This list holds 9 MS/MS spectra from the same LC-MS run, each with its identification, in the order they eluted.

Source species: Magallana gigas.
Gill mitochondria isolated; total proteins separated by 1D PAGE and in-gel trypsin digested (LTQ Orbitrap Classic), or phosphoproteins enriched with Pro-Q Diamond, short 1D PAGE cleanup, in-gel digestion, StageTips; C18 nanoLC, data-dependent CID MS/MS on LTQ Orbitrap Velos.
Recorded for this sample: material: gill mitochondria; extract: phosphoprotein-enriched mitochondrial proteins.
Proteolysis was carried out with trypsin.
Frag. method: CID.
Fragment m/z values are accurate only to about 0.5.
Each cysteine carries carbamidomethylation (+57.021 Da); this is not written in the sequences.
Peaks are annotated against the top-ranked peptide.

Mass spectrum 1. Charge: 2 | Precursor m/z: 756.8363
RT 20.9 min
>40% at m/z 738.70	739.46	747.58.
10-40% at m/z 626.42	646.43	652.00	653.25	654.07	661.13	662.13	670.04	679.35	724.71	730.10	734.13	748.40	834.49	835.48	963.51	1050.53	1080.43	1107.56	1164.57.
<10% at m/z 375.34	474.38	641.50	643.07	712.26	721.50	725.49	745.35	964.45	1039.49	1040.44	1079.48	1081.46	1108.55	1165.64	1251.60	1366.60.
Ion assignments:
y3 375.34
y4 474.38
y13++ 626.42
y6 646.43
y14++ 670.04
b8 679.35
y8 834.49
y8 13C 835.48
y9 963.51
y9 13C 964.45
b12 1039.49
y10 1050.53
y11 1107.56
y11 13C 1108.55
y12 1164.57
y12 13C 1165.64
y13 1251.60
b15 1366.60
Likeliest peptide: SSSSGGSESTGDVEVK
Confidence: almost certain, 99%
Modified residues: none

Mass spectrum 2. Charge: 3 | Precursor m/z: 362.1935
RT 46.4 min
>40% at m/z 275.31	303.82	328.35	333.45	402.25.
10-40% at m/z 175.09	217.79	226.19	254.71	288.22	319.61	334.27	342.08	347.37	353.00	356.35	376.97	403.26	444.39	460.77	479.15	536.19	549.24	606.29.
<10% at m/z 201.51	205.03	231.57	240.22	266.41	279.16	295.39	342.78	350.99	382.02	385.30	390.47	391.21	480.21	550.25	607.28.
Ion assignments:
y1 175.09
y3++ 201.51
b5++ 240.22
y4++ 275.31
y2 288.22
y5++ 303.82
b7++ 342.08
p-H2O+++ 356.35
y3 402.25
y3 13C 403.26
b5 479.15
b5 13C 480.21
b6 536.19
y4 549.24
y5 606.29
y5 13C 607.28
Likeliest peptide: GNHGLGFNIR
Confidence: almost certain, 99%
Modified residues: none

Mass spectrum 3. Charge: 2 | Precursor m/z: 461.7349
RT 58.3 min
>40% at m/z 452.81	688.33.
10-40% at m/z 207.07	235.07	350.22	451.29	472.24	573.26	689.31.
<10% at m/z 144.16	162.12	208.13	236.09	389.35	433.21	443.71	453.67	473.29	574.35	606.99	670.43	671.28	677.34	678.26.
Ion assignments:
a2 207.07
b2 235.07
b3 350.22
b4-H2O 433.21
b4 451.29
p-H2O++ 452.81
y4 472.24
y4 13C 473.29
y5 573.26
y5 13C 574.35
y6-H2O 670.43
y6 688.33
y6 13C 689.31
Likeliest peptide: SFDTPSLR
Confidence: highly likely, 90%
Modified residues: none

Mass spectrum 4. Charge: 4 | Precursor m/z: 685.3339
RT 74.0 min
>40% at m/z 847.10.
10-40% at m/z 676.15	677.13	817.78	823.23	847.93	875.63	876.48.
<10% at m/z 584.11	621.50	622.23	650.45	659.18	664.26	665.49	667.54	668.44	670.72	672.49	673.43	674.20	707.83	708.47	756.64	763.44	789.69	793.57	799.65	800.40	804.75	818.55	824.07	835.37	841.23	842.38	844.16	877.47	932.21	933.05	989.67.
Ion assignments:
y12++ 707.83
y19+++ 756.64
b7 763.44
y14++ 817.78
y21+++ 823.23
y22+++ 847.10
y15++ 875.63
y16++ 932.21
Likeliest peptide: AEAAEYQIIDGYDENNM[Oxidation]PIKRPGK
Confidence: highly likely, 90%
Modified residues: oxidation on M17

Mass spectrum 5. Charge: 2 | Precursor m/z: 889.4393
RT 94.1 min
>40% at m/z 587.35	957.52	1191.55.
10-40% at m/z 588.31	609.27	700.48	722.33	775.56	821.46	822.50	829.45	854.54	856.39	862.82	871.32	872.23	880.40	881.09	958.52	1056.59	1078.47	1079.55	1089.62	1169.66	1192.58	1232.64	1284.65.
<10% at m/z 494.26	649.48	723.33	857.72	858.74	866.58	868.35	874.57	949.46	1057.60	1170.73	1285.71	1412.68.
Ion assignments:
b4 494.26
y5 587.35
y5 13C 588.31
b5 609.27
y6 700.48
b6 722.33
b6 13C 723.33
y13++ 775.56
b7 821.46
b7 13C 822.50
y7 829.45
p-H2O++ 880.40
b8 949.46
y8 957.52
y8 13C 958.52
y9 1056.59
y9 13C 1057.60
b9 1078.47
b9 13C 1079.55
y10 1169.66
y10 13C 1170.73
b10 1191.55
b10 13C 1192.58
y11 1284.65
y11 13C 1285.71
y12 1412.68
Likeliest peptide: [Acetyl]-ADHQDLVQEIPSVER
Confidence: almost certain, 99%
Modified residues: acetylation on the N-terminus

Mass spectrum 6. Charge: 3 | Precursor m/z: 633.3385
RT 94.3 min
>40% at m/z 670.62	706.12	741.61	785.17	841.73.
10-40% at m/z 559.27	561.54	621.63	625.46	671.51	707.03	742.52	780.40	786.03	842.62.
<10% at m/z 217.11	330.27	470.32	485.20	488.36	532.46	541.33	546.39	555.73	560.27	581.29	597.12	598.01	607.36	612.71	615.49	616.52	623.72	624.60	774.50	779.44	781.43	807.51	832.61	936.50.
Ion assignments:
b2 217.11
b3 330.27
b6-H2O 541.33
b11++ 546.39
b6 559.27
y16+++ 561.54
b12++ 597.12
y11++ 621.63
b13-H2O++ or b13-NH3++ 623.72
y12++ 670.62
y13++ or b14++ 706.12
y14++ 741.61
y15++ 785.17
y7 807.51
y16-H2O++ 832.61
y16++ 841.73
Likeliest peptide: TDLSAAPQHGITAFIVEK
Confidence: highly likely, 90%
Modified residues: none

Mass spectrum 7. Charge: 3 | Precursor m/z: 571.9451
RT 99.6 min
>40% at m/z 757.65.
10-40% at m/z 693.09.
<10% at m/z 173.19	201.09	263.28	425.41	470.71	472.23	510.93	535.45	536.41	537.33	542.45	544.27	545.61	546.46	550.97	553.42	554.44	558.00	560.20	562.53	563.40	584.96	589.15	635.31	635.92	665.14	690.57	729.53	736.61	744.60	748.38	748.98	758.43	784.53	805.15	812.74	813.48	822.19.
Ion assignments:
b2 201.09
y8++ 535.45
y4 536.41
y4 13C 537.33
y9++ 584.96
y10++ 635.31
y11++ 693.09
y12-H2O++ 748.38
y12++ 757.65
y13++ 822.19
Likeliest peptide: AEEDTVEKFEFLEK
Confidence: almost certain, 99%
Modified residues: none

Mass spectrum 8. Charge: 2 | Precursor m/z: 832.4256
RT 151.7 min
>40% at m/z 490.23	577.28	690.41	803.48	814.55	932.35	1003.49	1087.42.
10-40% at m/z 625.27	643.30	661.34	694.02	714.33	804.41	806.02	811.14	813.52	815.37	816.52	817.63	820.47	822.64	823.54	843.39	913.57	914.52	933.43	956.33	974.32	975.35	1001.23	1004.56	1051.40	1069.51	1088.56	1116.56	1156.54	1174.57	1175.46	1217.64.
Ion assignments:
y4 490.23
y5 577.28
b6-H2O 643.30
b6 661.34
y6 690.41
b7-H2O 714.33
y7 803.48
y7 13C 804.41
b8-H2O 843.39
y8 932.35
y8 13C 933.43
b9-H2O 956.33
b9 974.32
b9 13C 975.35
y9 1003.49
y9 13C 1004.56
b10-H2O 1069.51
b10 1087.42
b10 13C 1088.56
y10 1116.56
b11-H2O 1156.54
b11 1174.57
b11 13C 1175.46
y11 1217.64
Likeliest peptide: EDTTTLAEILSSIDR
Confidence: almost certain, 99%
Modified residues: none

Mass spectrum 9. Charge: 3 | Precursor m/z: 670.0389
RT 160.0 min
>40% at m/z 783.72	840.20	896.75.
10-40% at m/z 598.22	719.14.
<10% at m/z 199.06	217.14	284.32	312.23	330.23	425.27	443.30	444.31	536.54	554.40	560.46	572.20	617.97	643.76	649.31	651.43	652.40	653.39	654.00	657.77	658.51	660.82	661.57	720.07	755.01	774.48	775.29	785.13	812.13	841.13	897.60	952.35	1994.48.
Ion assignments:
b2 217.14
b3-H2O 312.23
b3 330.23
b4 443.30
b4 13C 444.31
y16+++ 598.22
y11++ 617.97
y13++ 719.14
b7 774.48
y14-NH3++ 775.29
y14++ 783.72
y15++ 840.20
y16++ 896.75
Likeliest peptide: DTLIEMAYSLIEAGLIKK
Confidence: highly likely, 90%
Modified residues: none